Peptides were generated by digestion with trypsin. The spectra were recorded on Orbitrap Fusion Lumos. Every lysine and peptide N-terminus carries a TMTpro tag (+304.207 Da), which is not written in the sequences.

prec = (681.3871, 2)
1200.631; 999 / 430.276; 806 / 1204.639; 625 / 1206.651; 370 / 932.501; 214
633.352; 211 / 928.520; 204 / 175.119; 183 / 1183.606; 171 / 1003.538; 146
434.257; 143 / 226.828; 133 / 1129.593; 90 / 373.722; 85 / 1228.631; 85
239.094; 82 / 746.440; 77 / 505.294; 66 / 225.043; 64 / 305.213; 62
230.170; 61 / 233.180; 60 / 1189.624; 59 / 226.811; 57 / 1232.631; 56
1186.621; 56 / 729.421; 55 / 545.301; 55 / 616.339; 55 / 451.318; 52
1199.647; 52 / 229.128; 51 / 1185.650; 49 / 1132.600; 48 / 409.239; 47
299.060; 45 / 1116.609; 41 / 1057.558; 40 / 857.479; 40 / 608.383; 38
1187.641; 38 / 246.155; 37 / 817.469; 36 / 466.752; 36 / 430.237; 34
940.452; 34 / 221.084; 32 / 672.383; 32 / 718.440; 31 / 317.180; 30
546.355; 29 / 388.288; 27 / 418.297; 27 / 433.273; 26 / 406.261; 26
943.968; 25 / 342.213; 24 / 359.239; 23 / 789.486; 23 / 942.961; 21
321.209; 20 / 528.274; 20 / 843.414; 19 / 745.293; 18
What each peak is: 175.119: y(1)+ +R | 246.155: y(2)+ +A | 359.239: y(3)+ +I | 430.276: y(4)+ +A | 545.301: y(5)+ +D | 616.339: y(6)+ +A | 729.421: y(7)+ +L | 857.479: y(8)+ +Q | 928.520: y(9)+ +A | 434.257: b(1)+ +E | 505.294: b(2)+ +A | 633.352: b(3)+ +Q | 746.440: b(4)+ +L | 817.469: b(5)+ +A | 932.501: b(6)+ +D | 1003.538: b(7)+ +A | 1116.609: b(8)+ +I | 1187.641: b(9)+ +A | 229.128: y(2)-NH3+ | 342.213: y(3)-NH3+ | 528.274: y(5)-NH3+ | 406.261: a(1)+ | 718.440: a(4)+ | 672.383: precursor-H2O++ | 305.213: cleaved tag
Putative IDs:
1) EAQLADAIAR: very high, 99%
Modifications: only the fixed ones
Elemental formula: C52[13C]7H101N15[15N]2O19
Calculated mass: 1360.7635 Da
Mass error: -2.8 ppm
Intensity explained: 41%
Cleavages seen: 9 of 9
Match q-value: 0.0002
Stretches of unproven order: none